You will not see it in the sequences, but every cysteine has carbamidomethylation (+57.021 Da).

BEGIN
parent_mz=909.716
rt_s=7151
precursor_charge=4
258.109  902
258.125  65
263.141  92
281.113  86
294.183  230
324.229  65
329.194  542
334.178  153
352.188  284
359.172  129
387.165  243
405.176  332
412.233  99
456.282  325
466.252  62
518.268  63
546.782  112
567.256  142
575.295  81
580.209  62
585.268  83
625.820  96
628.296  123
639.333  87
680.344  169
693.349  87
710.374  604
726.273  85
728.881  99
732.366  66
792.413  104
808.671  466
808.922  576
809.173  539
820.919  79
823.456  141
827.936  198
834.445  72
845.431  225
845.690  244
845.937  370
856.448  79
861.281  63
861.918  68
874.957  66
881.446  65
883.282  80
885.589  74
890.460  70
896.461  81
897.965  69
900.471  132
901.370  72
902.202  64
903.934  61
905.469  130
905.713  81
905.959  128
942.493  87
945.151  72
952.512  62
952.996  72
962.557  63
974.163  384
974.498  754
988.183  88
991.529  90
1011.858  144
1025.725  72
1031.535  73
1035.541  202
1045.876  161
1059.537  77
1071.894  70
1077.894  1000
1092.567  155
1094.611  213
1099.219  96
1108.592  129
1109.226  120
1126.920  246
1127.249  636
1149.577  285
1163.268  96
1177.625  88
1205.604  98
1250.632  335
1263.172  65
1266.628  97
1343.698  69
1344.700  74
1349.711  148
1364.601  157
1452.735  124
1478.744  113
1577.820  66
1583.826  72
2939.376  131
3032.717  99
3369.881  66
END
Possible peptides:
  EQFPTISFADFHQLAGVVAVEVTGGPDIPFHPGR	99%
Modifications: none | Molecular formula: C168H247N43O48 | Calculated mass: 3634.8209 Da | Intensity explained: 59% | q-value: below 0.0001 | Precursor neutral mass: 3634.835 Da | Order not shown by the fragments: E1-Q2, P4-T5, A9-H12, Q13-A15, G16-A19, P26-D27, P29-F30, P32-R34
Annotation: y3 (329.194); y4 (466.252); y6 (710.374); y7 (823.456); y7 2+ (412.233); y9 (1035.541); y9 2+ (518.268); y10 (1092.567); y10 2+ (546.782); y11 (1149.577); y11 2+ (575.295); y12 (1250.632); y12 2+ (625.820); y13 (1349.711); y14 (1478.744); y15 (1577.820); y19 2+ (952.512); y22 2+ (1108.592); y26 2+ (1343.698); y27 3+ (945.151); y28 3+ (974.163); y29 3+ (1011.858); y31 3+ (1077.894); y31 4+ (808.671); y32 3+ (1126.920); b2 (258.109); b3 (405.176); y6-NH3 (693.349); b3-H2O (387.165); b5-H2O (585.268); prec-NH3 4+ (905.469); y31 4+ iso1 (808.922); y31 4+ iso2 (809.173); prec-NH3 4+ iso1 (905.713); prec-NH3 4+ iso2 (905.959); y28 3+ iso1 (974.498); y32 3+ iso1 (1127.249)

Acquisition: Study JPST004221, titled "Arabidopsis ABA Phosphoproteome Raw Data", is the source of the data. The sample analysed here came from Arabidopsis thaliana. Experimental condition: strain: Col-0; genotype: wild type; material: shoot; treatment: abscisic acid (ABA); dose: 50 µM; time: 90 min; extract: phosphopeptide enrichment (HAMMOC). The enzyme used for digestion was trypsin. Instrument: Q Exactive (fragmentation by HCD).